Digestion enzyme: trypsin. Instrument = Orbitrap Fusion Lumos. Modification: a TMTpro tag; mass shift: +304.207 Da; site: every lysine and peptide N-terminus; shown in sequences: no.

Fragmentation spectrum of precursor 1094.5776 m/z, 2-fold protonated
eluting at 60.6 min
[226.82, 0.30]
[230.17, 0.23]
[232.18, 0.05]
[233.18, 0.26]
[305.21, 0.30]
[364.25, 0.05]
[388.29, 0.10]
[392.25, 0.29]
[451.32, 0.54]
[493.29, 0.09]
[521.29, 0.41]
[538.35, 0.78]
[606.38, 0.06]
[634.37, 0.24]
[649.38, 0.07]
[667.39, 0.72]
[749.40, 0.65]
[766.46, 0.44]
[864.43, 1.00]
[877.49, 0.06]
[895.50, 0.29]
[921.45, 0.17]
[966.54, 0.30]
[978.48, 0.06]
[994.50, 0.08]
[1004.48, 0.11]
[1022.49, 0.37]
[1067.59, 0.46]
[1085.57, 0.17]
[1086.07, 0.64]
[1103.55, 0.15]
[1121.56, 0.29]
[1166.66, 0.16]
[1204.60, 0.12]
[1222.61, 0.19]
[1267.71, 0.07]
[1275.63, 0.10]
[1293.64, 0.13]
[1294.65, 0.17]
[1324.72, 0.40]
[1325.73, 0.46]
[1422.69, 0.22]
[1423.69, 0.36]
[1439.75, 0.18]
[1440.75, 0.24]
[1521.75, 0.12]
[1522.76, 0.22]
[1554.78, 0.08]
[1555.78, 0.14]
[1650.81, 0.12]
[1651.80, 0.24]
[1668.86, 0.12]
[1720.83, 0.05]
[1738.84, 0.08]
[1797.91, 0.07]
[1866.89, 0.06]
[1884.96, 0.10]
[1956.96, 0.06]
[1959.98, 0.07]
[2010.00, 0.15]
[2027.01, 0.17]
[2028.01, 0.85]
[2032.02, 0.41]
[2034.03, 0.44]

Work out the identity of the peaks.
451.32 y1 +K | 538.35 y2 +S | 667.39 y3 +E | 766.46 y4 +V | 895.50 y5 +E | 966.54 y6 +A | 1067.59 y7 +T | 1166.66 y8 +V | 1267.71 y9 +T | 1324.72 y10 +G | 1439.75 y11 +N[+0.9840] | 1554.78 y12 +D | 392.25 b1 +S | 521.29 b2 +E | 634.37 b3 +L | 749.40 b4 +D | 864.43 b5 +N[+0.9840] | 921.45 b6 +G | 1022.49 b7 +T | 1121.56 b8 +V | 1222.61 b9 +T | 1293.64 b10 +A | 1422.69 b11 +E | 1521.75 b12 +V | 1650.81 b13 +E | 649.38 y3-H2O | 877.49 y5-H2O | 1004.48 b7-H2O | 1103.55 b8-H2O | 1204.60 b9-H2O | 1275.63 b10-H2O | 364.25 a1 | 493.29 a2 | 606.38 a3 | 994.50 a7 | 1085.57 precursor-H2O++ | 305.21 intact tag | 1294.65 b10 M+1 | 1325.73 y10 M+1 | 1423.69 b11 M+1 | 1440.75 y11 M+1 | 1522.76 b12 M+1 | 1555.78 y12 M+1 | 1651.80 b13 M+1

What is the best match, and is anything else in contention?
SELDN[+0.9840]GTVTAEVESK
P(correct): 99%

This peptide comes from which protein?
Major outer membrane protein (Bd0427, Q6MQN4), residues 176 to 190.

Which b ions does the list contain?
b1, b2, b3, b4, b5, b6, b7, b8, b9, b10, b11, b12 and b13.